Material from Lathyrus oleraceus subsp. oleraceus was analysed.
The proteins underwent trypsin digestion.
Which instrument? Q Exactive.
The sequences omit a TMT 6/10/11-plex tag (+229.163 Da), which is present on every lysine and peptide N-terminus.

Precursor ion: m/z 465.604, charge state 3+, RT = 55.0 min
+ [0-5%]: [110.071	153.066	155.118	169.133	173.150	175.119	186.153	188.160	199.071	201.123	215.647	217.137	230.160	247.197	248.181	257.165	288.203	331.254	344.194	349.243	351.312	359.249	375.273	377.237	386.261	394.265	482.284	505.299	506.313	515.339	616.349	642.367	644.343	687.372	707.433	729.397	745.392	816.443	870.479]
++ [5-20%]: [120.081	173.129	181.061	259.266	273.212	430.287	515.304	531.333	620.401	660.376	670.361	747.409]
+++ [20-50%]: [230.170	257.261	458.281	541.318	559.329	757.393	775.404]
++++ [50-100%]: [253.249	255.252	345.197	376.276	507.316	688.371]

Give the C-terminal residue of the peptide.
Lysine, symbol K.

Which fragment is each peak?
int SL-CO 173.13 | int SL 201.12 | cleaved tag 230.17 | b_1 345.20 | y_1-NH3 359.25 | y_1 376.28 | a_2 430.29 | b_2 458.28 | y_2 507.32 | a_3 531.33 | b_3-H2O 541.32 | b_3 559.33 | y_3 620.40 | a_4 660.38 | b_4-H2O 670.36 | b_4 688.37 | y_4 707.43 | a_5 747.41 | b_5-H2O 757.39 | b_5 775.40 | b_6-H2O 870.48

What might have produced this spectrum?
DLTESLMK (confidence 99%)

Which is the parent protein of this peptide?
Actin-1 (P30164, Pisum sativum), residues 185 to 192; the same sequence is also encoded elsewhere (other genes: 3).